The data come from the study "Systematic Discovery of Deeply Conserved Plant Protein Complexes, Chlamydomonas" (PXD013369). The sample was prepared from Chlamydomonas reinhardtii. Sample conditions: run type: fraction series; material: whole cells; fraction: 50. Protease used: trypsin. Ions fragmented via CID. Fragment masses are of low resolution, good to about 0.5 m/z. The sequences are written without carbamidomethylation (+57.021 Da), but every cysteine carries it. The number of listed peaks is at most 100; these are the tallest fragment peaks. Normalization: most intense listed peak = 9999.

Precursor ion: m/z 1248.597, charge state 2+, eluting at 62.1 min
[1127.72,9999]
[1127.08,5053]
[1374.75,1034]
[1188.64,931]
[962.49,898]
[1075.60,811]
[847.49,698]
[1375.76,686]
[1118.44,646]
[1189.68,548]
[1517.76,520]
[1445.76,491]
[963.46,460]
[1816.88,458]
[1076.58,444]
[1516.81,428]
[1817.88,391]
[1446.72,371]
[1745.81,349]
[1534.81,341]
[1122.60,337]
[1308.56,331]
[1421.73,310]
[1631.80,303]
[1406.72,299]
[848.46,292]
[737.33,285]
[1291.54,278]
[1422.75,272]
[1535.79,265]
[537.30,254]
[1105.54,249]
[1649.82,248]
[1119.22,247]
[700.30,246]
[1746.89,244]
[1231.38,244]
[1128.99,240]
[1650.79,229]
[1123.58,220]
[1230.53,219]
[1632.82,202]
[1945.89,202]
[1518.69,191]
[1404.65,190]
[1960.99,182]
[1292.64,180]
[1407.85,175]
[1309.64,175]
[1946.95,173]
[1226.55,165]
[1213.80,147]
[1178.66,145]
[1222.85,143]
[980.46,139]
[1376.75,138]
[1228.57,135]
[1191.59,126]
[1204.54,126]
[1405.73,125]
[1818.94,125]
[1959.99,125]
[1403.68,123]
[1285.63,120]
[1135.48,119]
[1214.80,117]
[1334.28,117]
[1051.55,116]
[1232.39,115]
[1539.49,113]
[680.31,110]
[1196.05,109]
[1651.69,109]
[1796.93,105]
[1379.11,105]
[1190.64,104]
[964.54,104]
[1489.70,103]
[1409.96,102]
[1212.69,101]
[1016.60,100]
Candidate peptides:
  NEPPLEANDAAWLLDFYGTFGR [99%]
Modified residues: none; Species: Chlamydomonas reinhardtii; Measured neutral mass: 2495.179 Da; Order not shown by the fragments: N1-E2, P3-L5, N8-A10, G18-R22
Interpreted peaks: y5 at 537.30, y6 +Y at 700.30, y9 +LDF at 1075.60, y10 +L at 1188.64, y11 +W at 1374.75, y12 +A at 1445.76, y15 +NDA at 1745.81, y16 +A at 1816.88, y17 +E at 1945.89, y20^2 +PPL at 1127.08, b11 at 1122.60, b12 +W at 1308.56, b13 +L at 1421.73, b14 +L at 1534.81, b15 +D at 1649.82, b16 +F at 1796.93, b17 +Y at 1959.99, b11-17 at 1105.54, b12-17 at 1291.54, b14-17 at 1517.76, y8 or b9-18 at 962.49, y9 isotope at 1076.58, b11 isotope at 1123.58, y10 isotope at 1189.68, b12-17 isotope at 1292.64, b12 isotope at 1309.64, y11 isotope at 1375.76, b13 isotope at 1422.75, y12 isotope at 1446.72, b14-17 isotope at 1518.69, b14 isotope at 1535.79, b15 isotope at 1650.79, y15 isotope at 1746.89, y16 isotope at 1817.88, y17 isotope at 1946.95, b17 isotope at 1960.99